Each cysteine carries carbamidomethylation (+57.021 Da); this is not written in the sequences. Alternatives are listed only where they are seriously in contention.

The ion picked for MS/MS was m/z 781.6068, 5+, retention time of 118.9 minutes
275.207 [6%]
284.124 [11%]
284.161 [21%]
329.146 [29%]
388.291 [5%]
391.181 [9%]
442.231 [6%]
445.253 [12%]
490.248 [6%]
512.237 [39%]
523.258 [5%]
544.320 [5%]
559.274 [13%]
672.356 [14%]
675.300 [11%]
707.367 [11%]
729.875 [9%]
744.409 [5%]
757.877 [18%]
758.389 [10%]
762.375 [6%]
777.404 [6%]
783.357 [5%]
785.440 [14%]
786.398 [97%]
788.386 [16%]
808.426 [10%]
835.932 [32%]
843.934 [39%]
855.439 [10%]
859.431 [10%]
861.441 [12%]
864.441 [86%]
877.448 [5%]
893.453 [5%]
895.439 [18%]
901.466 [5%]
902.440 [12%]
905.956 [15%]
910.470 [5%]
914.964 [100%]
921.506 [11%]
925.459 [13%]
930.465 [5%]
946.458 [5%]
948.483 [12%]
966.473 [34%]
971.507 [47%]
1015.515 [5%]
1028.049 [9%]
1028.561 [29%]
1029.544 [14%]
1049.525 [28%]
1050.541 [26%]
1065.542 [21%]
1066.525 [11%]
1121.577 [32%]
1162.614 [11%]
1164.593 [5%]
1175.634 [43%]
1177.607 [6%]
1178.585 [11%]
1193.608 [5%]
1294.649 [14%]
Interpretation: TTVQEILKDFPEGLDYLITGVGTGGHITACAEELKK
Confidence: 0.99
PTMs: only the fixed ones
Precursor error: +0.0 ppm
Explained intensity: 69%
Backbone bonds with an ion: 21 of 35
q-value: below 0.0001
Organism: Myxococcus xanthus
Peak identities: y18++ (914.96); y15++ (786.40); y17++ (864.44); y19++ (971.51); b10 (1175.63); b15++ (843.93); PEGLD internal (512.24); y16++ (835.93); b9 (1028.56); y9 (1049.53); b3-H2O (284.16); y14++ (757.88); y18-H2O++ (905.96); b6 (672.36); b18-H2O++ (1029.54); b25-NH3++ (1294.65); b7 (785.44); b16++ (925.46); b5 (559.27); y8 (948.48); y13++ (707.37); PEG internal (284.12); PEGLDY internal (675.30); y10 (1162.61); y17-H2O++ (855.44); y7-H2O (859.43); y20++ (1028.05); b13++ (729.88); y2 (275.21); y7 (877.45); y8-H2O (930.47); y3 (388.29); y26+++ (910.47)

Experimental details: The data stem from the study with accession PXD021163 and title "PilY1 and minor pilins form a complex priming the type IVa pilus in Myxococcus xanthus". The sample material stems from Myxococcus xanthus DK 1622. Conditions of this sample: strain: DK1622 derivative. The sample was digested using trypsin. The instrument in this experiment was Q Exactive.